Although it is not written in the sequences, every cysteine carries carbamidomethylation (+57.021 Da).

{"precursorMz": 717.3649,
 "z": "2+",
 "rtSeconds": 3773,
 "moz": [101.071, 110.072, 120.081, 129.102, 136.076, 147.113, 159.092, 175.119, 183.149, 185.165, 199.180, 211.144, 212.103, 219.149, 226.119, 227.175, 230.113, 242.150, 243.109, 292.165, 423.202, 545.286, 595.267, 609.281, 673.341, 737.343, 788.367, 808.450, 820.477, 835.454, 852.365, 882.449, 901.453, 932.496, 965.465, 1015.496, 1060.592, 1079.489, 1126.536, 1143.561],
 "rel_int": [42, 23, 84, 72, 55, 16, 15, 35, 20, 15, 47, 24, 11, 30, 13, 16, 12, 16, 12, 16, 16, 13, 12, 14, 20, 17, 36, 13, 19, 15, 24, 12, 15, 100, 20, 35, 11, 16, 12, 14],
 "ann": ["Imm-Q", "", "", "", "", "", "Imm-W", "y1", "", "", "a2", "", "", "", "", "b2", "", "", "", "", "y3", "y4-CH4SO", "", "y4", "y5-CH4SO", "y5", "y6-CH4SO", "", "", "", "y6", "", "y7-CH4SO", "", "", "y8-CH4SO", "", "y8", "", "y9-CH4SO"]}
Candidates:
#1 ILQNLDQWTM(+15.99)R - 0.99
Formula: C62H100N18O19S
Calculated mass: 1432.7133 Da
Intensity explained: 37%
Backbone bonds with an ion: 7 of 10
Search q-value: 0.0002
Species: Homo sapiens
Precursor neutral mass: 1432.715 Da
Order not shown by the fragments: N4-L5, T9-M10

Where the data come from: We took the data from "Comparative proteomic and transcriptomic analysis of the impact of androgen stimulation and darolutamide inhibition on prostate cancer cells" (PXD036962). Biological source: Homo sapiens. Experimental condition: strain: VCaP; material: prostate cancer cell line. Peptides were produced with trypsin as the protease. Instrument used: Q Exactive Plus. Fragmentation used: HCD.